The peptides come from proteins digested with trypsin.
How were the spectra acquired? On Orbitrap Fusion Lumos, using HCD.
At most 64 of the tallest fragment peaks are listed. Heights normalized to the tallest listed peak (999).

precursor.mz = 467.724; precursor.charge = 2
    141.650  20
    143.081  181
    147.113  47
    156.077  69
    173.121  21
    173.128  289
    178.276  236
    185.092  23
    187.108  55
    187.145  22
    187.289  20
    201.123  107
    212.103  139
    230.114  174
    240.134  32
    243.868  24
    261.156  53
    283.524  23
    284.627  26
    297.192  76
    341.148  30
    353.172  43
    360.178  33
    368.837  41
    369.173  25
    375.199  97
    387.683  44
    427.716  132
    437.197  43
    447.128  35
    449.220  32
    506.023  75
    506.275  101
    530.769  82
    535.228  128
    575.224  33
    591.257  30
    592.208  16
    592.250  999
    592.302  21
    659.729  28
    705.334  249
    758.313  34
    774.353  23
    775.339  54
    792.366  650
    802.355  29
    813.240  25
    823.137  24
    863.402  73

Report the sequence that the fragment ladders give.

The 2+ precursor ion, m/z 467.724, has neutral mass 933.433 Da.

The y ladder begins at 19.018 (water plus a proton) and is read from the C-terminus:
y1 147.113: +128.095 = K
y2 261.156: +114.043 = N
y3 375.199: +114.043 = N
y4 535.228: +160.029 = C(+57.02)
y5 592.250: +57.022 = G
y6 705.334: +113.084 = L/I
y7 792.366: +87.032 = S
y8 863.402: +71.036 = A
Gap from the last y ion to MH+: 71.04 = A

b ions: N-terminus first, starting mass one proton (1.007):
b2 143.081: +142.074 = tentatively A + A
b3 230.114: +87.033 = S

It matches AASLGC(cam)NNK, which is 933.434 Da by calculation. The mass differences alone cannot distinguish L from I.

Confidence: 99%
Fragment ions:
143.08	b2
147.11	y1
173.13	internal SL-CO
201.12	internal SL
212.10	b3-H2O
230.11	b3
261.16	y2
353.17	y6^2+
375.20	y3
387.68	y7-H2O^2+
535.23	y4
575.22	y5-NH3
592.25	y5
705.33	y6
774.35	y7-H2O
775.34	y7-NH3
792.37	y7
863.40	y8